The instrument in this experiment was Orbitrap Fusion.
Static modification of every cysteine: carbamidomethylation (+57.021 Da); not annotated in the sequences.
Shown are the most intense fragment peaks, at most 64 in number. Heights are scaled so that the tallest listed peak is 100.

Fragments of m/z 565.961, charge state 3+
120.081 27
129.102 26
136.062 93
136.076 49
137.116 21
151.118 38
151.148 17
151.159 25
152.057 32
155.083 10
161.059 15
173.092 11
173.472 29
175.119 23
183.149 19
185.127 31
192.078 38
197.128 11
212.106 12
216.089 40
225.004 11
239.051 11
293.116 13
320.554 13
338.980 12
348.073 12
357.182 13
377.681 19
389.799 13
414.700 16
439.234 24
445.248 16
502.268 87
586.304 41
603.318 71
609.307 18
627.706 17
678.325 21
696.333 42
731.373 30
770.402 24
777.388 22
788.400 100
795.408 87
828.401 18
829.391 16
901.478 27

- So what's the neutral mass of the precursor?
  Using (m/z − 1.00728) × 3, the mass is 1694.861 Da.

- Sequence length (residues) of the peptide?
  Its length is 15 residues.

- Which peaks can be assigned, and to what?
  Y immonium at 136.076; internal GP at 155.083; y1 at 185.127; y6-H2O 2+ at 357.182; y3 at 445.248; y4 at 502.268; y5-NH3 at 586.304; y5 at 603.318; b5 at 609.307; b6-H2O at 678.325; b6 at 696.333; y6 at 731.373; y7-H2O at 770.402; b7-H2O at 777.388; y7 at 788.400; b7 at 795.408; y8 at 901.478

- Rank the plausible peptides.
  K(+8)EIDDSVLGQTGPYR(+10)
Posterior probability: 99%
Competing matches: nothing close

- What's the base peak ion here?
  Assignment for m/z 788.400: y7, i.e. the last 7 residues (GQTGPYR), charge 1+.

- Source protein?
  Mitochondrial import inner membrane translocase subunit TIM44 (TIMM44, O43615), residues 188 to 202.

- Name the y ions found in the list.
  y1, y3, y4, y5, y6, y7 and y8.

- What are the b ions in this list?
  b5, b6 and b7.